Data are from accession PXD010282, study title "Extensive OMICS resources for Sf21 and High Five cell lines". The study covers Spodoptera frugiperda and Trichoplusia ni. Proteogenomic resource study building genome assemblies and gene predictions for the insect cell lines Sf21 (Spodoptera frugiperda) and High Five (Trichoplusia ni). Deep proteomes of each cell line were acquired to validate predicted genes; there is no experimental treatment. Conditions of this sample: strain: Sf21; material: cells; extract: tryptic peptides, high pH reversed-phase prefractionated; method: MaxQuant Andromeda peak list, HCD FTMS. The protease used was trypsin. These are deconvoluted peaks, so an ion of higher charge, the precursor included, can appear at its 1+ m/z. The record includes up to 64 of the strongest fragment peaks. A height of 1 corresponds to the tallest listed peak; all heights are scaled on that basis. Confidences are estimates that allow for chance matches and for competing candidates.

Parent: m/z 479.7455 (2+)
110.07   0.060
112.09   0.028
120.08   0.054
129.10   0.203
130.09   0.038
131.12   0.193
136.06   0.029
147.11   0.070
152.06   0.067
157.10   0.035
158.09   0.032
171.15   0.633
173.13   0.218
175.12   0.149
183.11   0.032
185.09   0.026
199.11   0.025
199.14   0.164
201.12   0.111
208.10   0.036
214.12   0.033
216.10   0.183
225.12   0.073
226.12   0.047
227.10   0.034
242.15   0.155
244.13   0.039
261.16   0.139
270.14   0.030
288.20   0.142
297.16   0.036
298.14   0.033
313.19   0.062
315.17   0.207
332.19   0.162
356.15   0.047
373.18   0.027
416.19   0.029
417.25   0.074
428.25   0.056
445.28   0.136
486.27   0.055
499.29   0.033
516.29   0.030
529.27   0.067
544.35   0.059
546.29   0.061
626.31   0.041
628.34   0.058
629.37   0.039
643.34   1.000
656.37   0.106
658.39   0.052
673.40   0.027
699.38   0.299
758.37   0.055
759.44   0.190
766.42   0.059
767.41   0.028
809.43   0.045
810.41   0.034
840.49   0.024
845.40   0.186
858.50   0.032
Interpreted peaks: immonium R-NH3 = 112.09, y1-NH3 = 158.09, a2 = 173.13, y1 = 175.12, b2-H2O = 183.11, b2 = 201.12, y2 = 288.20, b3-H2O = 298.14, PEE internal = 356.15, y3 = 417.25, y4 = 546.29, y5-NH3 = 626.31, y5 = 643.34, y6 = 758.37, y7 = 845.40
Leading candidate: ISDPEELR
Confidence: almost certain, 99%
Molecular formula: C40H67N11O16 | Theoretical neutral mass: 957.4767 Da | Precursor mass error: -0.3 ppm | Residues the ladder does not order: none